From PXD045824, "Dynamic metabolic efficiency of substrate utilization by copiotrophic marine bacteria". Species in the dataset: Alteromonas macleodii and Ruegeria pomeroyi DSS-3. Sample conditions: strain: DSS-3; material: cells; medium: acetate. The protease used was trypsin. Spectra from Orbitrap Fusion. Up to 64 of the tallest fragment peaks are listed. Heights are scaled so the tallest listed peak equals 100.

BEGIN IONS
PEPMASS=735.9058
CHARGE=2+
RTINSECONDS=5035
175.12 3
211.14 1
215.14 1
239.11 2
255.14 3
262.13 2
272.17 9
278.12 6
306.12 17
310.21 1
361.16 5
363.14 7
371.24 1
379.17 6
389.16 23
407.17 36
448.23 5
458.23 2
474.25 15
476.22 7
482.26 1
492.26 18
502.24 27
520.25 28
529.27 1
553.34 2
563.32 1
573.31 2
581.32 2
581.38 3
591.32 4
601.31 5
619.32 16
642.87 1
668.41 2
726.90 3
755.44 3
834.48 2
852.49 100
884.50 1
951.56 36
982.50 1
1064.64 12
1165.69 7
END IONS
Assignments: 175.12 y1 +R, 272.17 y2 +P, 371.24 y3 +V, 581.38 y5 +PL, 668.41 y6 +S, 755.44 y7 +S, 852.49 y8 +P, 951.56 y9 +V, 1064.64 y10 +I, 1165.69 y11 +T, 306.12 b3 +(pyro)-QGH, 407.17 b4 +T, 520.25 b5 +I, 619.32 b6 +V, 255.14 y2-NH3, 834.48 y8-H2O, 642.87 y12-H2O++, 389.16 b4-H2O, 502.24 b5-H2O, 601.31 b6-H2O, 591.32 b12-H2O++, 278.12 a3, 379.17 a4, 492.26 a5, 726.90 precursor-H2O++, 211.14 internal PL, 215.14 internal TI, 239.11 internal HT, 310.21 internal IVP, 482.26 internal PSSPL
Proposed peptides:
1) (pyro)-QGHTIVPSSPLVPR - 99%
PTMs: cyclisation to pyroglutamate on the N-terminus
Formula: C66H107N19O19
Precursor error: -1.4 ppm
Cleavages seen: 10 of 13
Protein: Alanine--tRNA ligase (alaS, Q5LRU1)
Position in protein: 18-31
Species: Ruegeria pomeroyi